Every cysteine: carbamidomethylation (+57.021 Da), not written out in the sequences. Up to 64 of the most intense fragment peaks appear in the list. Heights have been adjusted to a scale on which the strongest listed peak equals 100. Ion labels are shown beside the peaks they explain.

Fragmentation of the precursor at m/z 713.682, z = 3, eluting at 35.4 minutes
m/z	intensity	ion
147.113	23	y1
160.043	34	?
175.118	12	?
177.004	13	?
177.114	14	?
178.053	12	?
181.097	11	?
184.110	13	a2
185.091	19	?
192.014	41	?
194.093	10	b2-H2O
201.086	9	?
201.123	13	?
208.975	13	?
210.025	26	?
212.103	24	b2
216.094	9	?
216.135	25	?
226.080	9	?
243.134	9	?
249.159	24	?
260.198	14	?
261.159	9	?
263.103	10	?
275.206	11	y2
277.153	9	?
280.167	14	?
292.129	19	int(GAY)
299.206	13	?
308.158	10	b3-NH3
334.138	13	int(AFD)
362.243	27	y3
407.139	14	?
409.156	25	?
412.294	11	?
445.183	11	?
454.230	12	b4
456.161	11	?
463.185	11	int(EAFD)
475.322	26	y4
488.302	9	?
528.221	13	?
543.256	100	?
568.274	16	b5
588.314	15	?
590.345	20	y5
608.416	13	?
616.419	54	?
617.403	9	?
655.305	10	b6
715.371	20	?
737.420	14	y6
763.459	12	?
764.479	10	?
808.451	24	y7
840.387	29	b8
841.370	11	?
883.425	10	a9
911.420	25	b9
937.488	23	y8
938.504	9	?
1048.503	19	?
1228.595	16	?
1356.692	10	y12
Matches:
* QT[Dehydrated]IENSQGAYQEAFDISKK (fairly high)
PTMs: dehydration on T2
Elemental formula: C93H143N25O33
Intensity explained: 34%
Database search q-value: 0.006
Taxon: Mus musculus
Precursor neutral mass: 2138.024 Da

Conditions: Organism of origin: Mus musculus. The sample: material: cerebral cortex; genotype: Cre control; sex: female; time: 3 months of age; extract: anti-14-3-3θ immunoprecipitation. Enzymatic digestion was performed using trypsin. Measured on LTQ Orbitrap Velos (HCD).